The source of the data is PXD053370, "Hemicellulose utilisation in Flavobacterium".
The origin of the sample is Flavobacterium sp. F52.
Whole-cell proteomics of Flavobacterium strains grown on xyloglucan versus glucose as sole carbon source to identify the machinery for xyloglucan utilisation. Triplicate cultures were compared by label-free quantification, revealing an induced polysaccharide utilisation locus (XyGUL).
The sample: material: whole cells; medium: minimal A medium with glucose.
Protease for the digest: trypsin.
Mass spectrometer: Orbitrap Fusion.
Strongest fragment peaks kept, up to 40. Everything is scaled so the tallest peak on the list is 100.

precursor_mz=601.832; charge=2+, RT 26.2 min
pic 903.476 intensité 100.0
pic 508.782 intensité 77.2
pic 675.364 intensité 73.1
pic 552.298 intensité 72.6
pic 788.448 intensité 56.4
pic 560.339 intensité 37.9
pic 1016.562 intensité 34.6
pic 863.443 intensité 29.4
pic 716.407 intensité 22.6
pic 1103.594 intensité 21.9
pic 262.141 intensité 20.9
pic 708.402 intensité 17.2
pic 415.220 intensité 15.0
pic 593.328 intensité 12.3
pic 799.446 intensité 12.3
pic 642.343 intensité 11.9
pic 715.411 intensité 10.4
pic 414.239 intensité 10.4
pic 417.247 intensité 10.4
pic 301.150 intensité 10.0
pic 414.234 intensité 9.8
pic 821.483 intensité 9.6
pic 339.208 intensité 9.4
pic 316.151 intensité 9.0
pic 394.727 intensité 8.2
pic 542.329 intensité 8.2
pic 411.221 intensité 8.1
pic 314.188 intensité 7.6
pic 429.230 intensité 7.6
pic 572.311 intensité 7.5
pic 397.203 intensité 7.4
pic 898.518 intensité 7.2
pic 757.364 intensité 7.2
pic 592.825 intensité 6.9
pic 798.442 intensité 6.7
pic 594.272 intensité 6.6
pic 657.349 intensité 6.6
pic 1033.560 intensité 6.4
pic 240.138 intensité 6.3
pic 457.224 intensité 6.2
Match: VSLDLDGKLDK
Est. probability: 99%
Monoisotopic mass: 1201.6554 Da
Matched intensity: 74%
Bond coverage: 7 of 10
Order taken from the database: G7-L9, D10-K11
Peak assignments: {"y2": 262.141, "internal DGK": 301.150, "internal SLD": 316.151, "y7(2+)": 394.727, "b4-H2O": 397.203, "internal LDGK": 414.234, "b4": 415.220, "internal SLDL": 429.230, "y9(2+)": 508.782, "y5-H2O": 542.329, "y10(2+)": 552.298, "y5": 560.339, "precursor-H2O(2+)": 592.825, "precursor-NH3(2+)": 593.328, "y6-H2O": 657.349, "y6": 675.364, "y7": 788.448, "y8": 903.476, "y9": 1016.562, "y10": 1103.594}